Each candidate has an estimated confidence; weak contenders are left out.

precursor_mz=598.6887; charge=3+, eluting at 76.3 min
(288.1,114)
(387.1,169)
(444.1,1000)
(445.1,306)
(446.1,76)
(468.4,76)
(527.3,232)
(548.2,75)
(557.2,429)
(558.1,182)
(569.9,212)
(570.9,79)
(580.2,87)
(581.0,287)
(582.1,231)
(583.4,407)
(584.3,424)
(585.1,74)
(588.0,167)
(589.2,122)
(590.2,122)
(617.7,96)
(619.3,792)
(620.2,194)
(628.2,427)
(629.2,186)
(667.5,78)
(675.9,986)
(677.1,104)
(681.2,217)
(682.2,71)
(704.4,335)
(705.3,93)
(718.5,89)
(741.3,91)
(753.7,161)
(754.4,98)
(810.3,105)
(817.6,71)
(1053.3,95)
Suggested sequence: VIQQLVENEIALGVLR, near certain
Modified residues: none | Molecular formula: C80H140N22O24 | Calculated monoisotopic mass: 1793.0411 Da | Intensity explained: 71% | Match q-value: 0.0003 | Neutral mass: 1793.044 Da
Annotated peaks:
(288.1,114) "y2"
(387.1,169) "y3"
(444.1,1000) "y4"
(445.1,306) "y4+i"
(446.1,76) "?"
(468.4,76) "?"
(527.3,232) "b9(2+)"
(548.2,75) "y10-H2O(2+)"
(557.2,429) "y5"
(558.1,182) "y5+i"
(569.9,212) "?"
(570.9,79) "?"
(580.2,87) "?"
(581.0,287) "?"
(582.1,231) "?"
(583.4,407) "?"
(584.3,424) "b10(2+)"
(585.1,74) "?"
(588.0,167) "?"
(589.2,122) "?"
(590.2,122) "?"
(617.7,96) "?"
(619.3,792) "b11(2+)"
(620.2,194) "?"
(628.2,427) "y6"
(629.2,186) "y6+i"
(667.5,78) "?"
(675.9,986) "b12(2+)"
(677.1,104) "?"
(681.2,217) "b6"
(682.2,71) "b6+i"
(704.4,335) "b13(2+)"
(705.3,93) "?"
(718.5,89) "y13-H2O(2+)"
(741.3,91) "y7"
(753.7,161) "b14(2+)"
(754.4,98) "?"
(810.3,105) "b7"
(817.6,71) "?"
(1053.3,95) "b9"

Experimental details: For digestion, trypsin was used. Fragmented using CID. MS2 resolution: low (0.5 m/z tolerance).